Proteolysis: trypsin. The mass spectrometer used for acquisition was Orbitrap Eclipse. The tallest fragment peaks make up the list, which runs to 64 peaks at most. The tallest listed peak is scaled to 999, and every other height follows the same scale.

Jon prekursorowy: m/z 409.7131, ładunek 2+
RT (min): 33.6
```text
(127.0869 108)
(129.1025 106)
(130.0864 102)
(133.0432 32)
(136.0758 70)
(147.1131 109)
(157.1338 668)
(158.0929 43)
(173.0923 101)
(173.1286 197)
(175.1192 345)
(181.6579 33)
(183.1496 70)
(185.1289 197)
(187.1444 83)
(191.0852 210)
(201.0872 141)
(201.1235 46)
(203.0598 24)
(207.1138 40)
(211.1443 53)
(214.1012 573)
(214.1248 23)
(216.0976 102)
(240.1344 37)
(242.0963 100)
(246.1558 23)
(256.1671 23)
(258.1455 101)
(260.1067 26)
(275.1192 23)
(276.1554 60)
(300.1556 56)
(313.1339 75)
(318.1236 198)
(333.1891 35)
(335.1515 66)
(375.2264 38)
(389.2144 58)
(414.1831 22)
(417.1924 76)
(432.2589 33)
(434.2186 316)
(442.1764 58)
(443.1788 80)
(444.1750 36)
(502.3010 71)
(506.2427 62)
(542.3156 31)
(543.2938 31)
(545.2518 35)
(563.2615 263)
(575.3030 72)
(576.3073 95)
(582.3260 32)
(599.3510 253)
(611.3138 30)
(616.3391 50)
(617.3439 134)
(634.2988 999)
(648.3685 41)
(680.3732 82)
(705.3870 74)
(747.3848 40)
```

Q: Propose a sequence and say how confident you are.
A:
- ALAEVC[+57.0215]R (confidence 99%)

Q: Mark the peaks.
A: y1 +R 175.1192, y2 +C[+57.0215] 335.1515, y3 +V 434.2186, y4 +E 563.2615, y5 +A 634.2988, y6 +L 747.3848, b2 +AL 185.1289, b3 +A 256.1671, y1-NH3 158.0929, y2-NH3 318.1236, y3-NH3 417.1924, y4-H2O 545.2518, a2 157.1338, int AE-CO 173.0923, int AE 201.0872, int VC[+57.0215] 260.1067, int AEV 300.1556, immonium C(cam) 133.0432